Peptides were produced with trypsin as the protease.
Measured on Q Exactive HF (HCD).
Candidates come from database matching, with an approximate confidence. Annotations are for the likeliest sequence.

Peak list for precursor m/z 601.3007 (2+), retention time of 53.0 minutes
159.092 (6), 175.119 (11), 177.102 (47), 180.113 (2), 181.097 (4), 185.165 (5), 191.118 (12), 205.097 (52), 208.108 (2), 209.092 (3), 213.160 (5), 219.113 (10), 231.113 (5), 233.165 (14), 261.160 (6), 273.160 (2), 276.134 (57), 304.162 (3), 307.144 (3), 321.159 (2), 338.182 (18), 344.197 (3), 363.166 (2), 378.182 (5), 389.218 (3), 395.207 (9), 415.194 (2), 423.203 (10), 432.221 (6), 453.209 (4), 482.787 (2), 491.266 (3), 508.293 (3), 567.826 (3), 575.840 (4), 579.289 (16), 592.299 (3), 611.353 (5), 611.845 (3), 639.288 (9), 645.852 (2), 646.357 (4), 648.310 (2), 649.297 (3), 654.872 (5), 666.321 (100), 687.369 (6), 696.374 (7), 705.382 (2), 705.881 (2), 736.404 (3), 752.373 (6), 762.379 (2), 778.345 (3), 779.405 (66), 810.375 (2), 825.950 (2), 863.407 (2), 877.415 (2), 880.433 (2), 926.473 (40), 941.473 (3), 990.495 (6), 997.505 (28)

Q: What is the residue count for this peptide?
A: The peptide is 10 residues long.

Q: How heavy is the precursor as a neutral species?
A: Computed: 1200.587 Da. Method: (m/z − 1.00728) × 2.

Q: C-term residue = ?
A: That is arginine (R).

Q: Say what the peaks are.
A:
- 666.321: y5+
- 779.405: y6+
- 276.134: b3+
- 205.097: b2+
- 177.102: a2+
- 926.473: y7+
- 997.505: y8+
- 579.289: y4+
- 233.165: FI-CO internal
- 191.118: FA-CO internal
- 175.119: y1+
- 219.113: FA internal
- 423.203: b4+
- 395.207: a4+
- 261.160: FI internal
- 432.221: y3+
- 752.373: b7-H2O+
- 304.162: y2+
- 592.299: p-H2O++
- 649.297: y5-NH3+
- 648.310: y5-H2O+
- 415.194: y3-NH3+
- 762.379: y6-NH3+
- 363.166: SFQ internal
- 880.433: b8-H2O+

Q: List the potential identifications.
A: GFAFISFQER
Confidence: highly likely, 90%

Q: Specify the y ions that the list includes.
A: y1, y2, y3, y4, y5, y6, y7 and y8.

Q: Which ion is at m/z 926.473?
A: The signal at m/z 926.473 is annotated y7+: the last 7 residues (FISFQER), charge 1+.

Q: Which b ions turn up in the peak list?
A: b2, b3 and b4.